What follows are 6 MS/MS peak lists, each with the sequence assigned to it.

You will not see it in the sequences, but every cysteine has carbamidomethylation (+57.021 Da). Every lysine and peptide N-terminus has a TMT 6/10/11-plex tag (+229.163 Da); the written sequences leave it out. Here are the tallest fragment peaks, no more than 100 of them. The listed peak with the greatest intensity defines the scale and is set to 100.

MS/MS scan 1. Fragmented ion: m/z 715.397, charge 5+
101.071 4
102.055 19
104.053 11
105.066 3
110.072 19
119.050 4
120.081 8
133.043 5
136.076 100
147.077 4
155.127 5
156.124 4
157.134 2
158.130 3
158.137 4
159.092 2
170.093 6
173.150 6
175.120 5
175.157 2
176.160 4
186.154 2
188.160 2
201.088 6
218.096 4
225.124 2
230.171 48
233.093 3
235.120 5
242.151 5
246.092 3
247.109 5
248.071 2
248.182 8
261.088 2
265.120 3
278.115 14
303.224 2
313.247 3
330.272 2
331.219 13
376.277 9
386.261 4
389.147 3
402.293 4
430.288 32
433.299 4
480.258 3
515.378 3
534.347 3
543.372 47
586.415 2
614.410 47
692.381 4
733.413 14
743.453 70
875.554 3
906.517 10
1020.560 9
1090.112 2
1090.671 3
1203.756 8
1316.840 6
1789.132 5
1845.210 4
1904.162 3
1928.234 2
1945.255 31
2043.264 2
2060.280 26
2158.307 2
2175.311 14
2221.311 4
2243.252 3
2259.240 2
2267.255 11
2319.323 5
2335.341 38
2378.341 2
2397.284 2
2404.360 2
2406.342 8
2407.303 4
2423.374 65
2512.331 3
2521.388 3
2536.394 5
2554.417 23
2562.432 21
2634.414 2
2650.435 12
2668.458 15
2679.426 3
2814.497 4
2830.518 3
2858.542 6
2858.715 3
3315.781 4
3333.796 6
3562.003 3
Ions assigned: 136.076: imm. Y; 743.453: b5; 230.171: whole tag; 543.372: b3; 614.410: b4; 2335.341: y16; 430.288: b2; 1945.255: y13; 2060.280: y14; 110.072: imm. H; 102.055: imm. E; 278.115: internal YN; 2175.311: y15; 733.413: y6; 331.219: b1; 2650.435: y19-NH3; 104.053: imm. M; 906.517: b6; 1020.560: b7; 1203.756: y8; 201.088: internal AE; 1316.840: y9; 133.043: imm. C(cam); 2536.394: y18-NH3; 235.120: internal PH; 147.077: y1; 218.096: internal NM-CO; 402.293: a2; 101.071: imm. Q; 515.378: a3; 246.092: internal NM; 1090.671: y7; 480.258: y4; 2830.518: y20; 2404.360: y17-H2O; 2043.264: y14-NH3; 586.415: a4; 1928.234: y13-NH3; 248.071: internal SC; 303.224: a1
Assignment: TVLAEYNMSCDDTGKLILKPRPHVQ
ID confidence: very strong
Observed mass: 3571.949 Da

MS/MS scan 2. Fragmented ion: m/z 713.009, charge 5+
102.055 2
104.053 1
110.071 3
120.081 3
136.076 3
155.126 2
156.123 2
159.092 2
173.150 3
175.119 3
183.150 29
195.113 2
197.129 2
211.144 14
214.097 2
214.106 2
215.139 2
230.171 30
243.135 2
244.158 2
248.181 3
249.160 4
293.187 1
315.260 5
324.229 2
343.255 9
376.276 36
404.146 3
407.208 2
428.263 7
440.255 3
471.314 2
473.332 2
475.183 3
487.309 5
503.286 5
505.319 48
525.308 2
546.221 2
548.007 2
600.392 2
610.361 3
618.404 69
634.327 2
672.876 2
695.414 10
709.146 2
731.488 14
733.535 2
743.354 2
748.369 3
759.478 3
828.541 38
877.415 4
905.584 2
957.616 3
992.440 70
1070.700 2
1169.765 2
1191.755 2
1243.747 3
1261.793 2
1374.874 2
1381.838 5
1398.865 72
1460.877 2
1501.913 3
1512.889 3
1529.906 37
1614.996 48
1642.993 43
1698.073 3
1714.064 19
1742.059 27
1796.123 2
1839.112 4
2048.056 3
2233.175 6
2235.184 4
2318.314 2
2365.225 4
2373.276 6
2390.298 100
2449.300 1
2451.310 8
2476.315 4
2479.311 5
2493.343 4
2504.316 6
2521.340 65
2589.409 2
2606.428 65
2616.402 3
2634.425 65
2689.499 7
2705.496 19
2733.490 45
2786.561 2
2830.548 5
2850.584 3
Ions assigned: 2390.298: b14; 992.440: b6; 618.404: y3; 2634.425: b16; 2521.340: b15; 2606.428: a16; 505.319: y2; 2733.490: b17; 828.541: y5; 376.276: y1; 230.171: whole tag; 183.150: internal PI-CO; 2705.496: a17; 731.488: y4; 211.144: internal PI; 343.255: b1; 2504.316: b15-NH3; 2373.276: b14-NH3; 487.309: y2-H2O; 315.260: a1; 2830.548: b18; 503.286: b2; 877.415: b5; 2493.343: a15; 120.081: imm. F; 2616.402: b16-H2O; 748.369: b4; 102.055: imm. E; 324.229: internal PIL; 634.327: b3; 244.158: y2-H2O²⁺; 215.139: internal LE-CO; 243.135: internal LE; 197.129: internal VP; 600.392: y3-H2O; 104.053: imm. M
Assignment: ICMNEDPAKRPKFDMIVPILEK
ID confidence: very strong
Observed mass: 3560.009 Da

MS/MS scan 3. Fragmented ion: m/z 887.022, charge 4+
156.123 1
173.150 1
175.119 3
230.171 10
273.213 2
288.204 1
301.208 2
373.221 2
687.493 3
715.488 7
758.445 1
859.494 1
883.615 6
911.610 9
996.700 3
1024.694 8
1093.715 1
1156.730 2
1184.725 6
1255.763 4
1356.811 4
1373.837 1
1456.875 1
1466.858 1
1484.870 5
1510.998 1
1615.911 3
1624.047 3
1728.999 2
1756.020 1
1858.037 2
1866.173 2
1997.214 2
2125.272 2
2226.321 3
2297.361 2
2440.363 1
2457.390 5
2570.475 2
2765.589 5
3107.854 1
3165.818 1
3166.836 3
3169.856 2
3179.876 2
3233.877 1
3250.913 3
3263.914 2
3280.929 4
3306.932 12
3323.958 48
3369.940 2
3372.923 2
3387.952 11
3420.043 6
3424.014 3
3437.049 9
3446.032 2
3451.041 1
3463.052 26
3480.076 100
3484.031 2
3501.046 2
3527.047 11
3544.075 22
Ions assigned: 230.171: whole tag; 911.610: b5; 1024.694: b6; 715.488: b3; 1184.725: b7; 883.615: a5; 1484.870: b10; 2457.390: y17-CH4SO; 1255.763: b8; 1356.811: b9; 1624.047: y10-CH4SO; 1615.911: b11; 175.119: y1; 2226.321: y15-CH4SO; 996.700: a6; 687.493: a3; 1156.730: a7; 2570.475: y18-CH4SO; 373.221: y3; 301.208: b1; 1997.214: y13-CH4SO; 2297.361: y16-CH4SO; 1866.173: y12-CH4SO; 3169.856: y21-H2O; 2125.272: y14-CH4SO; 1728.999: b12; 1858.037: b13; 273.213: a1; 1456.875: a10; 1466.858: b10-H2O
Assignment: AGKPVICATQMLESM[+15.9949]IKKPRPTR
ID confidence: very strong
Observed mass: 3544.059 Da

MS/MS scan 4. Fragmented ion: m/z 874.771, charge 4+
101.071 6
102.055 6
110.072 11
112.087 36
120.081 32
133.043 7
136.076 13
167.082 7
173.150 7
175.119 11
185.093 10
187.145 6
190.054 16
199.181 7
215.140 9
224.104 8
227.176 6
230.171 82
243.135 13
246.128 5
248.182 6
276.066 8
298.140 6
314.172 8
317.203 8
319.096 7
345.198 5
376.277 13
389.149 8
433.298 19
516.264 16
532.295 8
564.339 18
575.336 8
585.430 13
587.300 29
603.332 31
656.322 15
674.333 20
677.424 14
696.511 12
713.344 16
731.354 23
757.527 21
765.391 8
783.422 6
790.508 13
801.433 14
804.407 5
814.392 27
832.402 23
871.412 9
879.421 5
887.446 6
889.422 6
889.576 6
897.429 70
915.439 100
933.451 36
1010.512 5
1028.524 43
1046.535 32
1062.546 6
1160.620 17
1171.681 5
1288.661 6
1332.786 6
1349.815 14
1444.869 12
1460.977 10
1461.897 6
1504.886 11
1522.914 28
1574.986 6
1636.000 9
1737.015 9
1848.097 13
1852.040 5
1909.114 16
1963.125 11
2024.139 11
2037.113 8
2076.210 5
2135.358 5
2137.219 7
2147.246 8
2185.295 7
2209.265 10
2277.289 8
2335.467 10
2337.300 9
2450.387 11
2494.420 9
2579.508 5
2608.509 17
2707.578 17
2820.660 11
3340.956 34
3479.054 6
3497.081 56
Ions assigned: 230.171: whole tag; 120.081: imm. F; 603.332: b5; 433.298: y2; 564.339: y3; 677.424: y4; 801.433: b7; 790.508: y5; 376.277: y1; 2335.467: y15; 1460.977: y9; 2494.420: b18; 317.203: b1; 575.336: a5; 532.295: b4; 783.422: b7-H2O; 889.576: y6; 1062.546: b9; 2135.358: y13
Assignment: STGGAPTFNVTVTKTDKTLVLLMGK
ID confidence: strong
Observed mass: 3495.055 Da

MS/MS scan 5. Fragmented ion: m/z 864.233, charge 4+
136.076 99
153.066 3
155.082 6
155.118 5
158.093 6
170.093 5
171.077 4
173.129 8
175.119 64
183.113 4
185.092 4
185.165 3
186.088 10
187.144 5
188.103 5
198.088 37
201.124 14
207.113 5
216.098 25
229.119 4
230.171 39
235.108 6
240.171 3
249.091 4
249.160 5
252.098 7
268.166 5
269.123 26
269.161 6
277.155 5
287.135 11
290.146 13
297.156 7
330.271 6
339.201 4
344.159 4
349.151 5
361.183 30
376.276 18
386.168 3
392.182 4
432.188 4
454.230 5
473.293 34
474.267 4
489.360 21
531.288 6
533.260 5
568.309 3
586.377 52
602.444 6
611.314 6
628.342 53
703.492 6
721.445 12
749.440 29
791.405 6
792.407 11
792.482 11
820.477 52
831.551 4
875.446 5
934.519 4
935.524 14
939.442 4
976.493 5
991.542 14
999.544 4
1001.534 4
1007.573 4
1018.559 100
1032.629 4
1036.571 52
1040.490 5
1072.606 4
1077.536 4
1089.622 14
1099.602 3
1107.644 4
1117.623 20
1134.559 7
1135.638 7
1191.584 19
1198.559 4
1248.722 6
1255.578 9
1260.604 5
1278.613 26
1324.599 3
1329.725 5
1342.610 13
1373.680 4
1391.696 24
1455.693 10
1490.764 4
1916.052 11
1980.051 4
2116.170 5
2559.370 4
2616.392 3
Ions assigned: 230.171: whole tag; 489.360: y2; 376.276: y1; 1916.052: b12-CH4SO; 602.444: y3; 703.492: y4; 1329.725: b8-CH4SO; 2116.170: b14-CH4SO; 533.260: b3; 1980.051: b12; 831.551: y6; 2559.370: b18-CH4SO; 2616.392: b19-CH4SO
Assignment: GMDKM[+15.9949]IQDGKGDVTITNDGATILK
ID confidence: strong
Observed mass: 3452.903 Da

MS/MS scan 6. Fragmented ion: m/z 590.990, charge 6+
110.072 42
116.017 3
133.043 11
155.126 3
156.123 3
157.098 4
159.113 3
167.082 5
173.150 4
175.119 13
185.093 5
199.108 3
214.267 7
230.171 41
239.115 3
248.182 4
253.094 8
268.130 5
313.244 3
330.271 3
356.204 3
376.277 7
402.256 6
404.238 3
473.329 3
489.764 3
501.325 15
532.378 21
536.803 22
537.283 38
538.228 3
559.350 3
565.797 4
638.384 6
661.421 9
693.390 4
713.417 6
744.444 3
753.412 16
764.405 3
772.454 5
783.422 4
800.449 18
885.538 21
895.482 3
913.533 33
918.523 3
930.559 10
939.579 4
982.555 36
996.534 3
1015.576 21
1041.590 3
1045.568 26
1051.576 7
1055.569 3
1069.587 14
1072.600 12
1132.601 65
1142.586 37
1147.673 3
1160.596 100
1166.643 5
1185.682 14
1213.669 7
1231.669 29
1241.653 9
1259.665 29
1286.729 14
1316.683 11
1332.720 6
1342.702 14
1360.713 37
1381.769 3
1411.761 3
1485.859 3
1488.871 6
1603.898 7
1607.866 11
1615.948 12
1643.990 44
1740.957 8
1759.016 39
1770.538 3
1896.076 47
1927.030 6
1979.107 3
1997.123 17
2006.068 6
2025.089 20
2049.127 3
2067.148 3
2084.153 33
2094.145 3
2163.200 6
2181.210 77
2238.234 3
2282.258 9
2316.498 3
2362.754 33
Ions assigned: 1160.596: b8; 2181.210: y16; 1132.601: a8; 1896.076: y13; 1643.990: y11; 110.072: imm. H; 230.171: whole tag; 1759.016: y12; 537.283: b7²⁺; 1360.713: b10; 1142.586: b8-H2O; 2084.153: y15; 913.533: b6; 1231.669: a9; 1259.665: b9; 536.803: y8²⁺; 885.538: a6; 1015.576: y7; 532.378: y2; 800.449: b5; 1997.123: y14; 1185.682: y9; 1286.729: y10; 1342.702: b10-H2O; 175.119: y1; 1072.600: y8; 133.043: imm. C(cam); 1241.653: b9-H2O; 2282.258: y17; 661.421: y3; 253.094: internal HD; 713.417: b4; 1332.720: a10; 2163.200: y16-H2O; 167.082: internal PS-H2O; 772.454: y4-H2O; 185.093: internal PS; 157.098: internal PS-CO; 783.422: b5-NH3; 538.228: internal PSTHD; 239.115: internal TH; 1979.107: y14-H2O; 918.523: y6; 199.108: internal TP; 895.482: internal PSTHDK
Assignment: TRPESICSVTPSTHDKTLGPGAEEKR
ID confidence: very strong
Observed mass: 3539.896 Da

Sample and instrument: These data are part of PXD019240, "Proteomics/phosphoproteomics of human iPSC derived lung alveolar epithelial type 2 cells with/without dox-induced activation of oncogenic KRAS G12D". Organism(s): Homo sapiens. Protein digestion was performed with trypsin. These spectra were measured on Q Exactive HF-X. The peak lists were processed by MaxQuant, which moves fragments of known charge to their 1+ m/z.